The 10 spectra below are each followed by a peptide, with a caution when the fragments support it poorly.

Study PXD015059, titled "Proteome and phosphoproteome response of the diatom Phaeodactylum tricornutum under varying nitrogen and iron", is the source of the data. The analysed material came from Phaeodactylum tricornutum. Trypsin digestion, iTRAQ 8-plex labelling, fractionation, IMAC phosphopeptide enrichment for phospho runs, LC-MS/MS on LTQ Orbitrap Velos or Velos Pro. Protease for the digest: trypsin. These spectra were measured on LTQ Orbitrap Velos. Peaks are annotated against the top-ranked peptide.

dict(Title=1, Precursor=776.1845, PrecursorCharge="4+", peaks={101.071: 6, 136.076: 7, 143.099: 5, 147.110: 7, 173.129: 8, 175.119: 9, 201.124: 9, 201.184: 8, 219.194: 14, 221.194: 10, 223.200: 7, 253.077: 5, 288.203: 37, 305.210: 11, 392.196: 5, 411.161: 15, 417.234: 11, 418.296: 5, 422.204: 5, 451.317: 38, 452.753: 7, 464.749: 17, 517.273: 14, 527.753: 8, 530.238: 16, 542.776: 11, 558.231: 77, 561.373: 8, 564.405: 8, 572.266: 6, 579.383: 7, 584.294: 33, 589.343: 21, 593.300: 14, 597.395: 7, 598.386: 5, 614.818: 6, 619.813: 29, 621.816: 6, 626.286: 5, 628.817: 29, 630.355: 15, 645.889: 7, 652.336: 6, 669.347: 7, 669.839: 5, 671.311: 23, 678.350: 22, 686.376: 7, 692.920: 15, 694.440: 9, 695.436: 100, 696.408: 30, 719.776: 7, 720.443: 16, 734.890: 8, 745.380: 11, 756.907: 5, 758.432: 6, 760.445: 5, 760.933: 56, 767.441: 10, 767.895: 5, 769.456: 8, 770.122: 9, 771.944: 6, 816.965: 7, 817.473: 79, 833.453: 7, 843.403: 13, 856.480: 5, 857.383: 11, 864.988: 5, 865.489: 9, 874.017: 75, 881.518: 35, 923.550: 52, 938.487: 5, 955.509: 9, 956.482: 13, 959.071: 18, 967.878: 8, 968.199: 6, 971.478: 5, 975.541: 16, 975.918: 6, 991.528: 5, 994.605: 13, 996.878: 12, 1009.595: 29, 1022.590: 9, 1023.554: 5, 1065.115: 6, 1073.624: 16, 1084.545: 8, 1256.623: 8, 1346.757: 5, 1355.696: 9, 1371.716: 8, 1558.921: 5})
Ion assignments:
y1 +R 175.119
y2 +I 288.203
y5 +GGD 517.273
y6 +L 630.355
y7 +D 745.380
y8²⁺ +K(+304.21) 589.343
y9²⁺ +L 645.889
y10²⁺ +T 696.408
y11²⁺ +E 760.933
y12²⁺ +I 817.473
y13²⁺ +L 874.017
y14²⁺ +V 923.550
y15²⁺ +A 959.071
y16²⁺ +T 1009.595
y17²⁺ +Q 1073.624
y24³⁺ 967.878
y25³⁺ +S 996.878
b2 +IS 201.124
b8 843.403
b8²⁺ 422.204
b9 +I 956.482
b10 +Q 1084.545
b10²⁺ 542.776
b11²⁺ +T 593.300
b12 +A 1256.623
b12²⁺ 628.817
b13 +V 1355.696
b13²⁺ 678.350
b14²⁺ +L 734.890
y17-NH3²⁺ 1065.115
b9-H2O 938.487
b11-H2O²⁺ 584.294
b12-H2O²⁺ 619.813
b13-H2O²⁺ 669.347
b13-NH3²⁺ 669.839
a2 173.129
immonium Q 101.071
whole tag 305.210
Match: ISGSLHM(+15.99)TIQTAVLIETLK(+304.21)DLGGDIR (95%)
Mass error: -0.6 ppm

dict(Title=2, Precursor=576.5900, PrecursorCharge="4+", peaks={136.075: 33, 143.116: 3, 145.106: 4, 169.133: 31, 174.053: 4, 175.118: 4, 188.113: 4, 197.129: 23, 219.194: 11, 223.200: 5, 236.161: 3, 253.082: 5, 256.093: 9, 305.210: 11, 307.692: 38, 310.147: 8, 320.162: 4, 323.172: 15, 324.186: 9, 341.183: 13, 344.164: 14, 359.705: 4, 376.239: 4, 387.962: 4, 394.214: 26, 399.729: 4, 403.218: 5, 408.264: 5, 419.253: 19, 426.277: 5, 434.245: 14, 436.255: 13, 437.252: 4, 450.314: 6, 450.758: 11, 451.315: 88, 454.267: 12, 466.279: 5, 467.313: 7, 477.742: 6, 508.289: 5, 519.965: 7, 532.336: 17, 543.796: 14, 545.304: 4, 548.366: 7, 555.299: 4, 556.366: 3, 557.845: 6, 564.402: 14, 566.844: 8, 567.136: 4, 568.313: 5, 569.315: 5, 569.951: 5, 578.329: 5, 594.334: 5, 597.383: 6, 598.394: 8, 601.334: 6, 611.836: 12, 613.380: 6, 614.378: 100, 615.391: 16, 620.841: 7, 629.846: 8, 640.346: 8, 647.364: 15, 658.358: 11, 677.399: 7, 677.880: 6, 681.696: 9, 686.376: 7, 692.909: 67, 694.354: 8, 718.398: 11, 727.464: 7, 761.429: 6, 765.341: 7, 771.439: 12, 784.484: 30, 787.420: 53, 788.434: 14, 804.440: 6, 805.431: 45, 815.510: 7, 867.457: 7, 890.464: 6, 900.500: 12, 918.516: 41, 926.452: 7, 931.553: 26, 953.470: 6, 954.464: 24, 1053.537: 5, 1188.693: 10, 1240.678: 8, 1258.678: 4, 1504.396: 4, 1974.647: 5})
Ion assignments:
y1 +K(+304.21) 451.315
y2 +Y 614.378
y2²⁺ 307.692
y3 +I 727.464
y4 +G 784.484
y5 +F 931.553
y5²⁺ 466.279
y8 +GSI 1188.693
y10²⁺ +PV 692.909
b1 +(+304.21)-N 419.253
b2 +I 532.336
b3 +D 647.364
b4 +A 718.398
b5 +S 805.431
b6 +L 918.516
b10 1258.678
b5-H2O 787.420
b6-H2O 900.500
b10-H2O 1240.678
int. PV-CO 169.133
int. PV 197.129
int. PVGS 341.183
int. PVGSI 454.267
int. PVGSIF 601.334
immonium Y 136.075
whole tag 305.210
Match: (+304.21)-NIDASLPVGSIFGIYK(+304.21) via the M+1 peak (99%)
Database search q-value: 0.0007

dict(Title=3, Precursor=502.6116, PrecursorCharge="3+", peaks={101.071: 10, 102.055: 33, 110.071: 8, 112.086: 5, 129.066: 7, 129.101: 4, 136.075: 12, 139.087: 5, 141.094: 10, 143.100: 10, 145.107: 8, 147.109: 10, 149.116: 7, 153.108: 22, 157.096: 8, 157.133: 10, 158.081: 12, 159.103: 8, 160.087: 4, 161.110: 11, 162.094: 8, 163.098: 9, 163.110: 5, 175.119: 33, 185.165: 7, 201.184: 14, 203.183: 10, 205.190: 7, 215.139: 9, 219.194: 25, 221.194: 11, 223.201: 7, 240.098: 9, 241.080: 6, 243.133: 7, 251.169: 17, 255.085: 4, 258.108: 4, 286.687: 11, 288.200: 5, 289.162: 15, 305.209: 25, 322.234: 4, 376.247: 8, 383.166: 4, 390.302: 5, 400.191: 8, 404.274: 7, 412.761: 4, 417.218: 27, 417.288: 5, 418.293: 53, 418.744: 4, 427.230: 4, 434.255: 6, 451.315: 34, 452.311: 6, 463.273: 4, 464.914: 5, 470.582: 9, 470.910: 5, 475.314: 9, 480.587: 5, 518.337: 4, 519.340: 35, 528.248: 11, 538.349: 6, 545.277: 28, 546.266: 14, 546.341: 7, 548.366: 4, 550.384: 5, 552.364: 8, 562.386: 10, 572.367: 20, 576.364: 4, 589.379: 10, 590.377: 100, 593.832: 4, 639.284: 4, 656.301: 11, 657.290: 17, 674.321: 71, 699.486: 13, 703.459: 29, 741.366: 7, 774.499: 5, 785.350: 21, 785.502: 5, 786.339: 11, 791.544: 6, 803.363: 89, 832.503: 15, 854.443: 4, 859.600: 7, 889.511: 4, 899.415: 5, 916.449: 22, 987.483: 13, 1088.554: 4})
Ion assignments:
y1 +R 175.119
y2 +N 289.162
y3 +Q 417.218
y4 +Q 545.277
y5 +Q(+0.98) 674.321
y6 +E 803.363
y7 +L 916.449
y8 +A 987.483
b1 +(+304.21)-L 418.293
b2 +T 519.340
b3 +A 590.377
b4 +L 703.459
b5 +E 832.503
y3-NH3 400.191
y4-NH3 528.248
y5-NH3 657.290
y6-H2O 785.350
y6-NH3 786.339
y7-NH3 899.415
b3-H2O 572.367
a1 390.302
a3 562.386
int. LE-CO 215.139
int. LE 243.133
int. Q(+0.98)Q 258.108
immonium Q 101.071
immonium E 102.055
immonium R-NH3 112.086
whole tag 305.209
Match: (+304.21)-LTALEQ(+0.98)QQNR (65%) / (+304.21)-LTALEQQ(+0.98)QNR (30%)

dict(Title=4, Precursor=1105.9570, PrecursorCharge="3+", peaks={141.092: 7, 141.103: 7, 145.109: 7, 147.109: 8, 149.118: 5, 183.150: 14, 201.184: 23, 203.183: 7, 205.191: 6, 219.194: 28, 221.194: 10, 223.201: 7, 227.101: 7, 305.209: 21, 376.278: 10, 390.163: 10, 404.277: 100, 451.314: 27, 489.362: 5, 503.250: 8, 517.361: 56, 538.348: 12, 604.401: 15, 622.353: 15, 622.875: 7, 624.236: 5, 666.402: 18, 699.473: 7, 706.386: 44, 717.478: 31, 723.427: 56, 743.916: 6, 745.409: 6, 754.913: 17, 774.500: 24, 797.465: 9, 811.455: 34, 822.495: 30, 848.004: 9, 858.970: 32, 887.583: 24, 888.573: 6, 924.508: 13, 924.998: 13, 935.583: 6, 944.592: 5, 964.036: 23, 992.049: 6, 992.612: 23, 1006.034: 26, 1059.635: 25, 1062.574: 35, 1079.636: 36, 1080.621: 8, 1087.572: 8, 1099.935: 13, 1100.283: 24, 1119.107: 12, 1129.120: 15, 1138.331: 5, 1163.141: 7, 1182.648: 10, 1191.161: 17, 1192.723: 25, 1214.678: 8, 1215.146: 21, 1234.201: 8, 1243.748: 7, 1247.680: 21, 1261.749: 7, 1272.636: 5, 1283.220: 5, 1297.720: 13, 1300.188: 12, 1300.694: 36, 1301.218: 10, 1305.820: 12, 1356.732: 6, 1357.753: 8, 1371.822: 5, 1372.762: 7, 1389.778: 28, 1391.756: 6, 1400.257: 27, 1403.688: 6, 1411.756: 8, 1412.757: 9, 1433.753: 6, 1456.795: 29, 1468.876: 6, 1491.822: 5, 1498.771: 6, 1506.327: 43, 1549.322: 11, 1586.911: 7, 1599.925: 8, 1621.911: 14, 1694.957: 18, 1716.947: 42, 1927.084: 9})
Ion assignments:
y1 +K(+304.21) 451.314
y2 +S 538.348
y4 +GA 666.402
y5 +G 723.427
y6 +V 822.495
y7 +L 935.583
y8 +G 992.612
y9 +S 1079.636
y10 +L 1192.723
y11 +I 1305.820
y12 +Y 1468.876
y14 +PE(+21.98) 1716.947
y14²⁺ 858.970
y16 +PI 1927.084
y16²⁺ 964.036
y19²⁺ +TTQ 1129.120
y21²⁺ +GD 1215.146
y23²⁺ +GI 1300.188
y24²⁺ +L 1356.732
y25²⁺ +S 1400.257
y26²⁺ +I 1456.795
b1 +(+304.21)-V 404.277
b2 +I 517.361
b3 +S 604.401
b4 +L 717.478
b5 +G 774.500
b6 +I 887.583
b7 +G 944.592
b8 +D 1059.635
b10 +TT 1261.749
b11 +Q 1389.778
b13 +PI 1599.925
y25-NH3²⁺ 1391.756
b4-H2O 699.473
b11-NH3 1372.762
a2 489.362
p-H2O³⁺ 1099.935
p-NH3³⁺ 1100.283
whole tag 305.209
y23²⁺ M+1 1300.694
Match: (+304.21)-VISLGIGDTTQPIPEYILSGLVGGASK(+304.21) and a sodium ion in place of a proton (+21.982 Da), position not fixed by the fragments (90%)

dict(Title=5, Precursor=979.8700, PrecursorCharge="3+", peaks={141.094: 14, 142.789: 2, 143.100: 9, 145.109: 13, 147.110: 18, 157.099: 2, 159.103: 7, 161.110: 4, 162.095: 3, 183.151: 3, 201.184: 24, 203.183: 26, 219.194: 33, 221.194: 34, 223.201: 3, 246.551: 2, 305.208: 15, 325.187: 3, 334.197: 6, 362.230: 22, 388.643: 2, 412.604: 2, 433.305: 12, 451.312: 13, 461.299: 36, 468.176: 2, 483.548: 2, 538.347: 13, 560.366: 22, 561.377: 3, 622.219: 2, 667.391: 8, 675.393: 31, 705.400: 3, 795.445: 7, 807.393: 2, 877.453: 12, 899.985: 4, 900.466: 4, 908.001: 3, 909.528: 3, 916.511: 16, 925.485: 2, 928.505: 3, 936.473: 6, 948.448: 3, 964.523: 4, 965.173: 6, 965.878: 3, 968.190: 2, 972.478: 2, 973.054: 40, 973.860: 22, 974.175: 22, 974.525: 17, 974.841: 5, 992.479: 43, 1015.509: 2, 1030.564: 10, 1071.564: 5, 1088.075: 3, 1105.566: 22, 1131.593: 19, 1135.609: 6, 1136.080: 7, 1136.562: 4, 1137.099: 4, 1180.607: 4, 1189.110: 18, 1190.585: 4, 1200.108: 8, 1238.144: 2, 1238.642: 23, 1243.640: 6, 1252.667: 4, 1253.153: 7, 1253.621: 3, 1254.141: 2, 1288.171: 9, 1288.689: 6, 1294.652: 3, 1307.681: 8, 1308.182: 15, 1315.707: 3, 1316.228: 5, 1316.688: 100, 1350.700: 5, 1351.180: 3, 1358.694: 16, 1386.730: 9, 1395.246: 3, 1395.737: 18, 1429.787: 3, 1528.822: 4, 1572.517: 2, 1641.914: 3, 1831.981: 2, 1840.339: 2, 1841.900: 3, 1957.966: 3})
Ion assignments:
y1 +K(+304.21) 451.312
y2 +S 538.347
y3 +E 667.391
y3²⁺ 334.197
y4 +Q 795.445
y13²⁺ 916.511
y14²⁺ +L 973.054
y15²⁺ +D 1030.564
y16²⁺ +D 1088.075
y17²⁺ +S 1131.593
y18²⁺ +D 1189.110
y19²⁺ +V 1238.642
y20²⁺ +V 1288.171
b1 +(+304.21)-G 362.230
b2 +V 461.299
b3 +V 560.366
b4 +D 675.393
b6 +SD 877.453
b7 +D 992.479
b8 +L 1105.566
b10 +PL 1315.707
b12 +NV 1528.822
b14²⁺ +NR 899.985
b17²⁺ +ETL 1071.564
b18²⁺ +Q 1135.609
b19²⁺ +E 1200.108
b20²⁺ +S 1243.640
y13-NH3²⁺ 908.001
y18-NH3²⁺ 1180.607
a2 433.305
p-NH3³⁺ 973.860
int. PLN 325.187
Match: (+304.21)-GVVDSDDLPLNVNRETLQESK(+304.21) via the M+1 peak (99%)
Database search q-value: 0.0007

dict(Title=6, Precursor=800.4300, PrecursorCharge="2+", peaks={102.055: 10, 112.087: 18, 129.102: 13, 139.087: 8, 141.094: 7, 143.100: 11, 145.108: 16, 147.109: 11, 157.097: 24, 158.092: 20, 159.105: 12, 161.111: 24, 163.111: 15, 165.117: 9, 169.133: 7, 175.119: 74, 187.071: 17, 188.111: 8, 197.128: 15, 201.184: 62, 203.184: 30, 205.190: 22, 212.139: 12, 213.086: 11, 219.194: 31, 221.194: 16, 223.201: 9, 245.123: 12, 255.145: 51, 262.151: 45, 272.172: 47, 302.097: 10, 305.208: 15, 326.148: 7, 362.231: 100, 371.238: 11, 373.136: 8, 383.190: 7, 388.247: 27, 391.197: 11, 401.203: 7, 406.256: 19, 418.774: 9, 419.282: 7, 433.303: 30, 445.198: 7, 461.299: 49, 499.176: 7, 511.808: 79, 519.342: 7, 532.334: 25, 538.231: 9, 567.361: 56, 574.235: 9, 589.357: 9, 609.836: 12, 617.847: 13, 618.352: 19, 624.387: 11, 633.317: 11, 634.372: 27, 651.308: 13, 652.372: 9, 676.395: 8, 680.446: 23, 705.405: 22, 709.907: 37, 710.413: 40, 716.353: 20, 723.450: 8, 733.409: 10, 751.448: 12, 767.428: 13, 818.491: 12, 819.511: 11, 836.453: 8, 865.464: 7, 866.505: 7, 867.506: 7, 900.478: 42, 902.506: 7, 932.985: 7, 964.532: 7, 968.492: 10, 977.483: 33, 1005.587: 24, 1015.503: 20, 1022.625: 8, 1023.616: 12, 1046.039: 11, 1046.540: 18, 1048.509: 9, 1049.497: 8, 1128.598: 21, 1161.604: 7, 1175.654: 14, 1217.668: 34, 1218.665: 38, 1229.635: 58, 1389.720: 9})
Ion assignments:
y1 +R 175.119
y2 +S 262.151
y3 +E 391.197
y5 +LE 633.317
b1 +(+304.21)-T 406.256
b2 +L 519.342
b3 +D 634.372
b4 +A 705.405
b5 +I 818.491
y1-NH3 158.092
y2-NH3 245.123
y6-CH4SO 716.353
y8-CH4SO 900.478
y9-CH4SO 1015.503
p-CH4SO²⁺ 767.428
immonium E 102.055
immonium R-NH3 112.087
Match: (+304.21)-TLDAIM(+15.99)LEESR via the M+2 peak (90%)
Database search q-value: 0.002

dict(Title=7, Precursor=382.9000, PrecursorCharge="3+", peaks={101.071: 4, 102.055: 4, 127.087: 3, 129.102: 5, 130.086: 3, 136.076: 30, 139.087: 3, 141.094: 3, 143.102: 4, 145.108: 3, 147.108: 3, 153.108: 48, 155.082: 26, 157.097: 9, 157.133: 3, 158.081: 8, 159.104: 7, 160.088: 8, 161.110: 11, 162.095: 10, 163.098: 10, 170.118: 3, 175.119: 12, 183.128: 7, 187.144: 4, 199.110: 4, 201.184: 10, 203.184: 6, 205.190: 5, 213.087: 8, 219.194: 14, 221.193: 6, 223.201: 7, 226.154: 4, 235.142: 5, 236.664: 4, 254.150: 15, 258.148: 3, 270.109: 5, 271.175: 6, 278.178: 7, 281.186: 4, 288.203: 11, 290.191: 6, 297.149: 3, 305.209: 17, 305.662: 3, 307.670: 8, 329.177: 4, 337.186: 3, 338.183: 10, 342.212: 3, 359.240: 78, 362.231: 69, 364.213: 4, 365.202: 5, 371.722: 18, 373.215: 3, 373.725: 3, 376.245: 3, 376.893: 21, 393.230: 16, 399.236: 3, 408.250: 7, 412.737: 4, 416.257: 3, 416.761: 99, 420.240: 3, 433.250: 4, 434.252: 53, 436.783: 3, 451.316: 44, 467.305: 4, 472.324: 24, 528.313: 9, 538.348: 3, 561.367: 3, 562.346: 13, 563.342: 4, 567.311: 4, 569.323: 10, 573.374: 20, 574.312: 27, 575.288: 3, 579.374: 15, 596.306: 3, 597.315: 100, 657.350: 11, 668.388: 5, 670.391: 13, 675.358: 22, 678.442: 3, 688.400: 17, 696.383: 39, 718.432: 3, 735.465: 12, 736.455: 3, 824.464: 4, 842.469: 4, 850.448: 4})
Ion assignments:
y1 +R 175.119
y2 +I 288.203
y3 +A 359.240
y4 +I 472.324
y4²⁺ 236.664
y5 +T 573.374
y6 +N(+0.98) 688.400
y7²⁺ +P 393.230
b1 +(+304.21)-G 362.231
b3 +PN(+0.98) 574.312
b4 +T 675.358
y2-NH3 271.175
y3-NH3 342.212
y6-H2O 670.391
b4-H2O 657.350
p-H2O³⁺ 376.893
Match: (+304.21)-GPN(+0.98)TIAIR (99%)
Mass error: +6.1 ppm; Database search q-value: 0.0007

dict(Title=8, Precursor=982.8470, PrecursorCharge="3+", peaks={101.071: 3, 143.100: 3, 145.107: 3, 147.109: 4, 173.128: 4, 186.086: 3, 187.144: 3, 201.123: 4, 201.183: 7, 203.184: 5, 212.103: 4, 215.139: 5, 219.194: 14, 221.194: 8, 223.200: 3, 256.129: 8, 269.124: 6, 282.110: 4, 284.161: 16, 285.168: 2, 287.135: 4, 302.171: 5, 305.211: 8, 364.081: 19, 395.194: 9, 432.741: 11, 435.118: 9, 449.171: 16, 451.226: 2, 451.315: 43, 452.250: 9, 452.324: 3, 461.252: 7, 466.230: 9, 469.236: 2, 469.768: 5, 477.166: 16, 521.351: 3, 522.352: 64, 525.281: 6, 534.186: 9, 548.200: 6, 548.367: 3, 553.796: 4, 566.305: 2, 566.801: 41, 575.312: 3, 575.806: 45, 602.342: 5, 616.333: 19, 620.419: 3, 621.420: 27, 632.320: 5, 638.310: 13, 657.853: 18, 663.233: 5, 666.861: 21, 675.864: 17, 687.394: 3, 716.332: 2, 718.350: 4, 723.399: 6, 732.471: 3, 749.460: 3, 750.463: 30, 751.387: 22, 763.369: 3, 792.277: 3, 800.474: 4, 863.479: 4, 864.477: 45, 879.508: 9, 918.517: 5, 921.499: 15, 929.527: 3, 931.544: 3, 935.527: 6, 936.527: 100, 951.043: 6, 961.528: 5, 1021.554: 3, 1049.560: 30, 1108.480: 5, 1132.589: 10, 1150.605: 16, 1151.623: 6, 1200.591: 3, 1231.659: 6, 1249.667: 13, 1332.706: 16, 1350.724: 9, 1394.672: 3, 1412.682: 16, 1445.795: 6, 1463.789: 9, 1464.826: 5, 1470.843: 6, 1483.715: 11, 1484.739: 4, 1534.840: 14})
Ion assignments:
y1 +K(+304.21) 451.315
y2 +A 522.352
y3 +V 621.420
y4 +E 750.463
y5 +E 879.508
y6 +G 936.527
y8 +C(+47.98)I 1200.591
y10 +PD 1412.682
y11 +A 1483.715
b1 +(+304.21)-M(+15.99) 452.250
b3 +GE 638.310
b4 +L 751.387
b5 +L 864.477
b6 +G 921.499
b7 +Q 1049.560
b8 +T 1150.605
b9 +V 1249.667
b10 +T 1350.724
b11 +L 1463.789
b12 +A 1534.840
y6-H2O 918.517
y10-H2O 1394.672
b4-CH4SO 687.394
b5-CH4SO 800.474
b8-H2O 1132.589
b9-H2O 1231.659
b10-H2O 1332.706
b11-H2O 1445.795
b12-CH4SO 1470.843
a4 723.399
int. TV-CO 173.128
int. GQ 186.086
int. TL-CO 187.144
int. TV 201.123
int. TL 215.139
int. GQT-H2O 269.124
int. TVT-H2O 284.161
int. GQT 287.135
int. TVT 302.171
int. PDC(+47.98) 364.081
int. APDC(+47.98) 435.118
int. PDC(+47.98)I 477.166
int. PDC(+47.98)IG 534.186
immonium Q 101.071
whole tag 305.211
Match: (+304.21)-M(+15.99)GELLGQTVTLAPDC(+47.98)IGEEVAK(+304.21) (85%)
Mass error: +0.2 ppm

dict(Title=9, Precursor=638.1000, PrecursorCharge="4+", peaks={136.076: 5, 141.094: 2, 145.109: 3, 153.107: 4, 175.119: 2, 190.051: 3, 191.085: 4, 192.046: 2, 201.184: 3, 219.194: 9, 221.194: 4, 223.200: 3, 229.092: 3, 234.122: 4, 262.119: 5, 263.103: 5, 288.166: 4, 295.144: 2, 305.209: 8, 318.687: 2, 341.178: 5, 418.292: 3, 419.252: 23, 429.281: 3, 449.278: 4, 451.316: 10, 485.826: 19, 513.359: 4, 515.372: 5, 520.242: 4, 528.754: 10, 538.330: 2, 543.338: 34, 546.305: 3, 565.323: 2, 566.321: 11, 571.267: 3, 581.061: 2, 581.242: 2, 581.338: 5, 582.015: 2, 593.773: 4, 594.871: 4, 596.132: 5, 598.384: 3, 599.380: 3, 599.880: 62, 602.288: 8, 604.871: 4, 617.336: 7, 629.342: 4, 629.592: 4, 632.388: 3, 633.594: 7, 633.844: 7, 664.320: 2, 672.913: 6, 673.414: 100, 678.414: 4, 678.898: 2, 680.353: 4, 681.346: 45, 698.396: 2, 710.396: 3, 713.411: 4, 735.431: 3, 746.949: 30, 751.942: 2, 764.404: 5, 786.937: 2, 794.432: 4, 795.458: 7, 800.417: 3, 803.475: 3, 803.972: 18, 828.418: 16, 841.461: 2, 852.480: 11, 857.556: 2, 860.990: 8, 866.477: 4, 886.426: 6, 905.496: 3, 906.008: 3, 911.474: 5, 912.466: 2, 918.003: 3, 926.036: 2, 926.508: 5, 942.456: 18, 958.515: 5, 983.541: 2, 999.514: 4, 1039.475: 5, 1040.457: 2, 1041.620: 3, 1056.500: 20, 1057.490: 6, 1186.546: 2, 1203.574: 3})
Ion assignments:
y1 +K(+304.21) 451.316
y4 +HLR 857.556
y4²⁺ 429.281
y5²⁺ +L 485.826
y6²⁺ +D 543.338
y7²⁺ +I 599.880
y8²⁺ +F 673.414
y8³⁺ 449.278
y9²⁺ +F 746.949
y10²⁺ +N 803.972
y11²⁺ +N 860.990
b1 +(+304.21)-N 419.252
b2 +F 566.321
b3 +D 681.346
b4 +F 828.418
b5 +N 942.456
b6 +N 1056.500
b7 +F 1203.574
y10-NH3²⁺ 795.458
y11-NH3²⁺ 852.480
b3-NH3 664.320
b6-NH3 1039.475
b7-NH3 1186.546
a2 538.330
a4 800.417
p-NH3⁴⁺ 633.594
int. NN 229.092
int. FN-CO 234.122
int. FN 262.119
int. FD 263.103
int. FF 295.144
whole tag 305.209
p-NH3⁴⁺ M+1 633.844
Match: (+304.21)-NFDFNNFFIDLHLRK(+304.21) via the M+1 peak (99%)
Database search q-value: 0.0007

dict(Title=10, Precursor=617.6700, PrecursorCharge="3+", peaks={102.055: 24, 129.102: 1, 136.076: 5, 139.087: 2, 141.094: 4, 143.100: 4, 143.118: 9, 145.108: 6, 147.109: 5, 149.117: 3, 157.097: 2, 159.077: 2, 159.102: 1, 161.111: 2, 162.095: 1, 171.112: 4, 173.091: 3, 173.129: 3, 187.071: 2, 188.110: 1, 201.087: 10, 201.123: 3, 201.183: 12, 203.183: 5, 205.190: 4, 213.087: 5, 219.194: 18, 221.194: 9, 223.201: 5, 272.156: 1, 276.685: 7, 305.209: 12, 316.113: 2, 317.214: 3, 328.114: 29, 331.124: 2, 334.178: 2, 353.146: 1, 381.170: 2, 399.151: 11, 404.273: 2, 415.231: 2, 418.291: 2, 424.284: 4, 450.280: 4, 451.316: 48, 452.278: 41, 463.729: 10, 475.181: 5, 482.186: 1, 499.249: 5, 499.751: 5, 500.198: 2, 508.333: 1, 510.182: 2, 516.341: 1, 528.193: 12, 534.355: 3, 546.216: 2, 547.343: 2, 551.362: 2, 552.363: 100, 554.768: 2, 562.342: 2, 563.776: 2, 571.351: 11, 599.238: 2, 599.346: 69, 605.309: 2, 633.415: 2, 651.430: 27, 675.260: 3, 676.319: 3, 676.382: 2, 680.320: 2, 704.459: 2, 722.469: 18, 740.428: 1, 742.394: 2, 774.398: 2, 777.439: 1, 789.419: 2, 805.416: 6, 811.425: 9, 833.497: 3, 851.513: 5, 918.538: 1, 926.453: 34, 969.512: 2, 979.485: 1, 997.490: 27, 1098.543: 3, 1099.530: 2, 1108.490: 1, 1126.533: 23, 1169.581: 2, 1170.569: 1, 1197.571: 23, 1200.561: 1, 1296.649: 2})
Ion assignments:
y1 +K(+304.21) 451.316
y2 +T 552.363
y2²⁺ 276.685
y3 +V 651.430
y4 +A 722.469
y5 +E 851.513
b1 +(+304.21)-F 452.278
b2 +F 599.346
b4 +PD 811.425
b5 +D 926.453
b6 +A 997.490
b7 +E 1126.533
b8 +A 1197.571
b9 +V 1296.649
y2-H2O 534.355
y3-H2O 633.415
y3-H2O²⁺ 317.214
y4-H2O 704.459
y5-H2O 833.497
b6-H2O 979.485
a1 424.284
a2 571.351
a7 1098.543
a8 1169.581
int. AV-CO 143.118
int. DA-CO 159.077
int. AV 171.112
int. AE-CO 173.091
int. VT-CO 173.129
int. DA 187.071
int. AE 201.087
int. VT 201.123
int. PD 213.087
int. DAE 316.113
int. PDD 328.114
int. PDDA 399.151
int. FPDD 475.181
int. PDDAE 528.193
immonium E 102.055
whole tag 305.209
Match: (+304.21)-FFPDDAEAVTK(+304.21) via the M+3 peak (99%)
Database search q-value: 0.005